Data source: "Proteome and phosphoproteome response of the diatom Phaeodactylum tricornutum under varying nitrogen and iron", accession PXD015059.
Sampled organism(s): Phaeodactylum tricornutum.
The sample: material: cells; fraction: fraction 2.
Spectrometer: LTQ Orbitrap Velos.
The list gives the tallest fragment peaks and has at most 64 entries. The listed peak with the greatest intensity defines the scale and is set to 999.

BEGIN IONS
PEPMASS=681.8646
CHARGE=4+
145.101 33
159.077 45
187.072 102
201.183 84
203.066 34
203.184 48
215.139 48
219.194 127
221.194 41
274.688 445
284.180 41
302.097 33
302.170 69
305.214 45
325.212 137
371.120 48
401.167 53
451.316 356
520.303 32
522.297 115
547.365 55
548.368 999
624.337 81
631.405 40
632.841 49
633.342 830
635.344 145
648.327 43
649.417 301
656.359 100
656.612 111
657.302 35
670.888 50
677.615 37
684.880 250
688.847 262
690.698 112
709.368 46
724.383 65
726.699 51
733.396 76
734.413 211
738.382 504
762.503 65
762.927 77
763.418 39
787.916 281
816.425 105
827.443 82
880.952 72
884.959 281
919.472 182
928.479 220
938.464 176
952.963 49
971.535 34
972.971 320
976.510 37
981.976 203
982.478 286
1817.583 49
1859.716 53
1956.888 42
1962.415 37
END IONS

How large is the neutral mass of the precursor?
2723.429 Da [(m/z − 1.00728) × 4].

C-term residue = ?
Lysine [K].

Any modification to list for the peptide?
Yep: an iTRAQ 8-plex tag on the N-terminus, carbamidomethylation on C8, oxidation on P9 and an iTRAQ 8-plex tag on K20.

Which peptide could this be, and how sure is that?
1) (+304.21)-GTGLANRC(+57.02)P(+15.99)EVVGEDSITPK(+304.21) | confident

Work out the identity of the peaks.
int(TG)	159.077
int(GE)	187.072
int(DS)	203.066
int(IT)	215.139
y2++	274.688
int(GED)	302.097
int(SIT)	302.170
tag ion	305.214
y3++	325.212
int(VGED)	401.167
y1	451.316
b3	520.303
y2	548.368
y3-H2O	631.405
y3	649.417
precursor-NH3++++	677.615
b10++	688.847
b11++	738.382
y4	762.503
b12++	787.916
b13++	816.425
b14++	880.952
b15++	938.464
b16-H2O++	972.971
b16++	981.976
b16++ M+1	982.478

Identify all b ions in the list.
b3, b10, b11, b12, b13, b14, b15 and b16.

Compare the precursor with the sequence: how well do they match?
The theoretical value, m/z 681.8666, yields a relative error of -3.0 ppm.

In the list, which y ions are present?
y1, y2, y3 and y4.

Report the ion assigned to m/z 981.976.
At m/z 981.976 the ion is b16++, which denotes the first 16 residues (GTGLANRCPEVVGEDS), charge 2+.